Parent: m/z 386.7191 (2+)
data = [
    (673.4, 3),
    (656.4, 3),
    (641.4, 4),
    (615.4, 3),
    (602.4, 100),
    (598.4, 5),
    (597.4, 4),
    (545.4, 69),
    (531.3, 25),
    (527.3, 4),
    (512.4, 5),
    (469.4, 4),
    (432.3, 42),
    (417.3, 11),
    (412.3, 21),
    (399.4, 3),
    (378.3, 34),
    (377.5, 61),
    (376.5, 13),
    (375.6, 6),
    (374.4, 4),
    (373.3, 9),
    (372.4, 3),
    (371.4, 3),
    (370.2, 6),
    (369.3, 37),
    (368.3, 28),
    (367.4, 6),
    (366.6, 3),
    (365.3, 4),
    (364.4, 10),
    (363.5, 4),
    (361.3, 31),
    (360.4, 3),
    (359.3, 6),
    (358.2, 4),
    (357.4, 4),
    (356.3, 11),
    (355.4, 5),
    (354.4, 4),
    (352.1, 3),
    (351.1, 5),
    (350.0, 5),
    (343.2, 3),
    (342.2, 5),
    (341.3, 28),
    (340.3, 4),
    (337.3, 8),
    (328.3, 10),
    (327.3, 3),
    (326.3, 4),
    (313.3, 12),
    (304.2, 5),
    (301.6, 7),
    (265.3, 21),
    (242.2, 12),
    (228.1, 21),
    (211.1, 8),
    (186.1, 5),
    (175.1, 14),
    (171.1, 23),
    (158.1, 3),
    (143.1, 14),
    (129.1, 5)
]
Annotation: y1 (175.1); y2 (304.2); y3 (361.3); y4 (432.3); y5 (531.3); y6 (602.4); b2 (171.1); b3 (242.2); b4 (341.3); b5 (412.3); b6 (469.4); b7 (598.4); y1-NH3 (158.1); a2 (143.1); a4 (313.3); p-H2O^2+ (377.5)
First choice: AVAVAGER
Chance of being right: 99%
Modifications: none; Chemical formula: C32H57N11O11; Monoisotopic mass: 771.4239 Da; Matched intensity: 48%; Bonds covered: 6 of 7; Measured neutral mass: 771.424 Da

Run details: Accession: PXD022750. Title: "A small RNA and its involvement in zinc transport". Species: Haloferax volcanii. Experimental condition: strain: H66; genotype: wild type; material: cells; extract: cytosolic fraction; medium: Hv-Ca medium with uracil; time: exponential phase (OD650 0.6-0.74). Digestion: trypsin. Acquired on LTQ Orbitrap Velos with CID. Expect fragment mass errors of up to 0.5 m/z.